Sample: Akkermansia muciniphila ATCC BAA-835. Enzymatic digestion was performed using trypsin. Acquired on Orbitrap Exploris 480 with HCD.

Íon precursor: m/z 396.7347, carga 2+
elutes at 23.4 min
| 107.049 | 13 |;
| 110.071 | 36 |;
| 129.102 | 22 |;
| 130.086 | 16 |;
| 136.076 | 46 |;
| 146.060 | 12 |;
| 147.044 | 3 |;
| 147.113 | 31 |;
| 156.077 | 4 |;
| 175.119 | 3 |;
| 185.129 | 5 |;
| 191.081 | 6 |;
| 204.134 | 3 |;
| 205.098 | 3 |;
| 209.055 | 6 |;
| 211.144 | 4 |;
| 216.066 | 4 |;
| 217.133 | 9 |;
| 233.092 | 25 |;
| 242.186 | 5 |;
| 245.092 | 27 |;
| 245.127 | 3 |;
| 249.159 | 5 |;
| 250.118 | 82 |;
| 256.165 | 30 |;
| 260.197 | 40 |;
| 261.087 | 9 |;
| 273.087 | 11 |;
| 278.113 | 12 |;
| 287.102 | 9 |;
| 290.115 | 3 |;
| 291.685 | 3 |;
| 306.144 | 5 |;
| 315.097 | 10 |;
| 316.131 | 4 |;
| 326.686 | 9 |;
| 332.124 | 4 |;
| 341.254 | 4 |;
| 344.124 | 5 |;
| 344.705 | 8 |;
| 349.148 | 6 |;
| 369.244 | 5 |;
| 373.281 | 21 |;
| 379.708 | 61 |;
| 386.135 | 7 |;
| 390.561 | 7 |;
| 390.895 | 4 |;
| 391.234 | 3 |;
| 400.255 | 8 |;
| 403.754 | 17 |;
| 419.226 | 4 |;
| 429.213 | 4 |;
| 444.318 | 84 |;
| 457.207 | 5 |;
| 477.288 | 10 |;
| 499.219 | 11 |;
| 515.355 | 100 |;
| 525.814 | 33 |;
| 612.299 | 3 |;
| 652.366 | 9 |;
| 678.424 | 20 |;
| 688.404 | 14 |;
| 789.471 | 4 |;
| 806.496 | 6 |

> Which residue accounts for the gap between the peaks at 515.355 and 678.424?
A gap of 163.069 fits tyrosine (Y), residue mass 163.063.

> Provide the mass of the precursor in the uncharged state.
791.455 Da. Working: subtract the proton mass 1.00728 from the m/z, then multiply by 2.

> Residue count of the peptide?
7 residues long.

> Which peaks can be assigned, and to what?
129.102 y1-H2O
130.086 y1-NH3
136.076 imm(Y)
147.113 y1
185.129 int(AL)
242.186 y2-H2O
250.118 a2
256.165 int(AAL)
260.197 y2
261.087 b2-NH3
278.113 b2
306.144 int(YAA)
332.124 b3-NH3
349.148 b3
373.281 y3
419.226 int(YAAL)
444.318 y4
515.355 y5
678.424 y6

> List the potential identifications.
NYAALLK
Posterior probability: 99%

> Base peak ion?
m/z 515.355 is due to y5, that is, the last 5 residues (AALLK), charge 1+.